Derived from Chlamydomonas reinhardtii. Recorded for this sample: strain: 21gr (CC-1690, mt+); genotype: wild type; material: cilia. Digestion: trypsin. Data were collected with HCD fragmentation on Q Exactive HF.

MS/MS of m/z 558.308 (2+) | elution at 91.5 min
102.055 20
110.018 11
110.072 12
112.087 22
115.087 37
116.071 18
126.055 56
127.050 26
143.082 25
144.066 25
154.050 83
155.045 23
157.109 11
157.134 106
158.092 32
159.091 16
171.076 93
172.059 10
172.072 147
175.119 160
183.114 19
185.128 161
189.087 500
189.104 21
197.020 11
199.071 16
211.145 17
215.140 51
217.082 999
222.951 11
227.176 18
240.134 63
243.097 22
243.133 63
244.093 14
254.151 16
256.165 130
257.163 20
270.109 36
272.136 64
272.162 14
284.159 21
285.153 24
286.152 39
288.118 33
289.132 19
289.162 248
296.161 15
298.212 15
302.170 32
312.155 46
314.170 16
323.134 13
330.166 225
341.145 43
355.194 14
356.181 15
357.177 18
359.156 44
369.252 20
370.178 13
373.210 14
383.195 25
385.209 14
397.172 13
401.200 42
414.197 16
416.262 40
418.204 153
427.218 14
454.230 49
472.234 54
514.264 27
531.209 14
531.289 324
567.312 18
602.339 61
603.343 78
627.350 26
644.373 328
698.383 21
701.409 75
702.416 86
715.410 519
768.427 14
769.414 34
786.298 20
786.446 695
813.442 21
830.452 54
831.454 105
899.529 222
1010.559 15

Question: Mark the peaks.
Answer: 217.08: b2+; 786.45: y7+; 715.41: y6+; 189.09: a2+; 644.37: y5+; 531.29: y4+; 289.16: y2+; 330.17: b3+; 899.53: y8+; 185.13: internal IA; 175.12: y1+; 418.20: y3+; 256.17: internal IAA; 157.13: internal IA-CO; 272.14: y2-NH3+; 243.13: internal EI; 215.14: internal EI-CO; 454.23: b5-H2O+; 312.16: b3-H2O+; 401.20: b4+; 115.09: internal AA-CO; 769.41: y7-NH3+; 302.17: a3+; 158.09: y1-NH3+; 514.26: y4-NH3+; 627.35: y5-NH3+; 143.08: internal AA; 383.20: b4-H2O+; 112.09: imm. R-NH3; 698.38: y6-NH3+; 369.25: internal IAAL; 102.06: imm. E; 357.18: internal LEN; 227.18: internal LL; 567.31: b6-H2O+; 314.17: internal EIA; 199.07: b2-H2O+; 296.16: internal EIA-H2O; 1010.56: y9-H2O+; 298.21: internal ALL; 385.21: internal EIAA; 244.09: internal EN; 373.21: a4+; 157.11: y1-H2O+

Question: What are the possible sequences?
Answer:
#1 SEIAALLENR - 0.99

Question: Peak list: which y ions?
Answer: y1, y2, y3, y4, y5, y6, y7 and y8.